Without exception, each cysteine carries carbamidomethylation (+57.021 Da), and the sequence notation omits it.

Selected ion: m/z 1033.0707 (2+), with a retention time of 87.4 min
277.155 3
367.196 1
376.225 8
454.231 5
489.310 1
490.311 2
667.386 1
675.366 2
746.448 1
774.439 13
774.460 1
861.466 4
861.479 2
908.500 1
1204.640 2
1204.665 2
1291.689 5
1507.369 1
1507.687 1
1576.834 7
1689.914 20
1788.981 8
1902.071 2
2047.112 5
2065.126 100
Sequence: YLVLQ[Deamidated]GVSPAQLELVSYGK 98%
PTMs: deamidation on Q5
Monoisotopic mass: 2064.1143 Da
Error: +6.1 ppm
Measured neutral mass: 2064.127 Da
Peak assignments:
277.155 3 b2
367.196 1 y3
376.225 8 b3
454.231 5 y4
489.310 1 b4
490.311 2 unknown
667.386 1 unknown
675.366 2 b6
746.448 1 a7
774.439 13 b7
774.460 1 unknown
861.466 4 b8
861.479 2 unknown
908.500 1 y8
1204.640 2 unknown
1204.665 2 y11
1291.689 5 y12
1507.369 1 unknown
1507.687 1 unknown
1576.834 7 y15
1689.914 20 y16
1788.981 8 y17
1902.071 2 y18
2047.112 5 unknown
2065.126 100 p

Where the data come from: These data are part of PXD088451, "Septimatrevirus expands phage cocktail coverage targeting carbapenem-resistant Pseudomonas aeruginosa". Proteins extracted in SDT buffer at 95°C, FASP digestion with trypsin, peptides extracted with formic acid/acetonitrile into PEG-preloaded vials; nanoLC (RSLC, 2-column, 108 min) DDA on timsTOF HT. enzyme=trypsin. Measurements were performed with timsTOF HT as the instrument.